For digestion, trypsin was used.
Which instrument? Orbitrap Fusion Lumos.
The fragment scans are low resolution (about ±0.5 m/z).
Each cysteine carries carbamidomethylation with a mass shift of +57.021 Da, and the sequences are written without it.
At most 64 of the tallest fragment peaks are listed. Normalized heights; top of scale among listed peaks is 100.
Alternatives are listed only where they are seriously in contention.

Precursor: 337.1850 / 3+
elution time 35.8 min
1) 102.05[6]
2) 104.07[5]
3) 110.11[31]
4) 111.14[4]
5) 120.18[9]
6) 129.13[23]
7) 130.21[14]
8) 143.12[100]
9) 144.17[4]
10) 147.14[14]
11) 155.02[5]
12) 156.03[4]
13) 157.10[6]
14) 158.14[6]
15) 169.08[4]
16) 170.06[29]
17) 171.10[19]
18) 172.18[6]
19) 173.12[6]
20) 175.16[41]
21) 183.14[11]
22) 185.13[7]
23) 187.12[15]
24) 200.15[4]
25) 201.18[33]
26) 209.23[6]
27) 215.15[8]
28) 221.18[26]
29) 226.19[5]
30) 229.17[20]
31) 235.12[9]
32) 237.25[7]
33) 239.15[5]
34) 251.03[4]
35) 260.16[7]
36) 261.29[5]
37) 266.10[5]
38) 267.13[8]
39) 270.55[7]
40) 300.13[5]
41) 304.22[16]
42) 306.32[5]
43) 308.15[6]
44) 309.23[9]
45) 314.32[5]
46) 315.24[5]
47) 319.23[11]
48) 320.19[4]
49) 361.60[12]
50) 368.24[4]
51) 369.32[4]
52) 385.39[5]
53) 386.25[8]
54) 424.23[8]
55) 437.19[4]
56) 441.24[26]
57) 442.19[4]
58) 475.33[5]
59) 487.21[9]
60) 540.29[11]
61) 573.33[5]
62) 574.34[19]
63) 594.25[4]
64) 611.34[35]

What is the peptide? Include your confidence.
* GIVEAVHER, probability 99%

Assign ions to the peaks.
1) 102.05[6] ?
2) 104.07[5] ?
3) 110.11[31] immonium H
4) 111.14[4] ?
5) 120.18[9] ?
6) 129.13[23] ?
7) 130.21[14] ?
8) 143.12[100] a2
9) 144.17[4] ?
10) 147.14[14] ?
11) 155.02[5] ?
12) 156.03[4] ?
13) 157.10[6] y1-H2O
14) 158.14[6] y1-NH3
15) 169.08[4] ?
16) 170.06[29] ?
17) 171.10[19] ?
18) 172.18[6] ?
19) 173.12[6] ?
20) 175.16[41] y1
21) 183.14[11] ?
22) 185.13[7] ?
23) 187.12[15] ?
24) 200.15[4] ?
25) 201.18[33] ?
26) 209.23[6] ?
27) 215.15[8] ?
28) 221.18[26] y3^2
29) 226.19[5] ?
30) 229.17[20] ?
31) 235.12[9] ?
32) 237.25[7] ?
33) 239.15[5] ?
34) 251.03[4] ?
35) 260.16[7] ?
36) 261.29[5] ?
37) 266.10[5] ?
38) 267.13[8] ?
39) 270.55[7] ?
40) 300.13[5] ?
41) 304.22[16] y2
42) 306.32[5] y5^2
43) 308.15[6] ?
44) 309.23[9] ?
45) 314.32[5] ?
46) 315.24[5] ?
47) 319.23[11] ?
48) 320.19[4] ?
49) 361.60[12] ?
50) 368.24[4] ?
51) 369.32[4] ?
52) 385.39[5] ?
53) 386.25[8] ?
54) 424.23[8] y3-NH3
55) 437.19[4] ?
56) 441.24[26] y3
57) 442.19[4] y3 13C
58) 475.33[5] ?
59) 487.21[9] ?
60) 540.29[11] y4
61) 573.33[5] ?
62) 574.34[19] ?
63) 594.25[4] ?
64) 611.34[35] y5

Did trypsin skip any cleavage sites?
No, none.

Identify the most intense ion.
The ion observed at m/z 143.12 is a2. It represents the first 2 residues (GI), charge 1+, minus CO.

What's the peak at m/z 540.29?
The identity of the m/z 540.29 peak is y4: the last 4 residues (VHER), charge 1+.

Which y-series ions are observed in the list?
y1, y2, y3, y4 and y5.